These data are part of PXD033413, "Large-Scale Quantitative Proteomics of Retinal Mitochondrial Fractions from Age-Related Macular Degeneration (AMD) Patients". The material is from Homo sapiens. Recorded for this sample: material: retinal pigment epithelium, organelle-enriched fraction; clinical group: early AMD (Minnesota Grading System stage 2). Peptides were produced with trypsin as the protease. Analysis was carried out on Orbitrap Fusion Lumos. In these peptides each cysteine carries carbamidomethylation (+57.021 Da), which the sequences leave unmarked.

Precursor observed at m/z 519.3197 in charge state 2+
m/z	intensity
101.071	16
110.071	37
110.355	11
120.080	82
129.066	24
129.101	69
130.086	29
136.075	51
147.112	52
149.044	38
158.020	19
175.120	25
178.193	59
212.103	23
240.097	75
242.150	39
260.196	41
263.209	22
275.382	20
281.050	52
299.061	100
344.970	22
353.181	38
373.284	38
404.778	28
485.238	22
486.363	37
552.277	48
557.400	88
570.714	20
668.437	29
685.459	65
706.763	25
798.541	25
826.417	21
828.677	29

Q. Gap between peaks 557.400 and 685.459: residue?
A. Gap 128.059: glutamine (Q), residue mass 128.059.

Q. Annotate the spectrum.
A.
147.11,y1
260.20,y2
373.28,y3
486.36,y4
557.40,y5
685.46,y6
798.54,y7
240.10,b2
353.18,b3
552.28,b5
129.10,y1-H2O
130.09,y1-NH3
668.44,y6-NH3
212.10,a2
242.15,int(QL)
101.07,imm. Q

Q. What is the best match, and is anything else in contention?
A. (-17.03)-QQLQALLLK
P(correct): 0.99
Competing matches: none in contention

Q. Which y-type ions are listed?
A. y1, y2, y3, y4, y5, y6 and y7.

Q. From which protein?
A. Phospholipid-transporting ATPase ABCA7 (ABCA7, Q8IZY2), residues 1219 to 1227.

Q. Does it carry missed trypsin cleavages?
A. None.